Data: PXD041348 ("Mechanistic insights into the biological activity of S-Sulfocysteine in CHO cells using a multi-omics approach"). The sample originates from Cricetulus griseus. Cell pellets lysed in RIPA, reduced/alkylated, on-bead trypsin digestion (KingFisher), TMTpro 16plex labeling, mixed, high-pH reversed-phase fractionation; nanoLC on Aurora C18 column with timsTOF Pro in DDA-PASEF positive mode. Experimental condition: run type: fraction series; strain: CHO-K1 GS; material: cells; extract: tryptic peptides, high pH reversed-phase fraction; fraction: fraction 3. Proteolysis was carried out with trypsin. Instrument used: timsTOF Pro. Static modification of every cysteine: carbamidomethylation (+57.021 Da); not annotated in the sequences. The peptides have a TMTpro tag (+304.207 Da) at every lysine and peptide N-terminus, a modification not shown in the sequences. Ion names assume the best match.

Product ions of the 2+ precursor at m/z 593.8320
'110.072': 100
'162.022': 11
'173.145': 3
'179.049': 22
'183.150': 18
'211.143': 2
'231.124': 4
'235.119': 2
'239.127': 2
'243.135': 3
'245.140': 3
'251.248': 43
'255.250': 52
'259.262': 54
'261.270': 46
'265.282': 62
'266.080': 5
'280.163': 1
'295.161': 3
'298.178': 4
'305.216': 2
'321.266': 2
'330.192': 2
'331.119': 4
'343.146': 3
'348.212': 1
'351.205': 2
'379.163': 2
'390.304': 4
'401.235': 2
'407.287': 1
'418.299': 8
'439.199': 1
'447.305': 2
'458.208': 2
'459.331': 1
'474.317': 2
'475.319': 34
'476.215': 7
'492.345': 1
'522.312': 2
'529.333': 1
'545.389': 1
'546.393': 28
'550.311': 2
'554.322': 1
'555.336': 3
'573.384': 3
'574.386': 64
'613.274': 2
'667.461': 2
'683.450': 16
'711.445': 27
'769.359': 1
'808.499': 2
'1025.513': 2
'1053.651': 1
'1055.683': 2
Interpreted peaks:
- y1, 179.049
- y2, 266.080
- y3, 379.163
- y4, 476.215
- y5, 613.274
- y7, 769.359
- b1, 418.299
- b2, 475.319
- b3, 574.386
- b4, 711.445
- b5, 808.499
- y4-H2O, 458.208
- a1, 390.304
- a3, 546.393
- a4, 683.450
- internal PL-CO, 183.150
- internal PL, 211.143
- internal HP, 235.119
- imm(H), 110.072
- cleaved tag, 305.216
Top hit: LGVHPLSC
Match probability: 99%
Mods: only the fixed ones; Chemical formula: C46[13C]7H88N12[15N]2O14S; Calculated mass: 1185.6501 Da; Matched intensity: 51%; Backbone bonds with an ion: 7 of 7; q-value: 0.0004; Precursor neutral mass: 1185.649 Da; Termini: one end was not made by the enzyme; Residues whose order the peaks leave open: none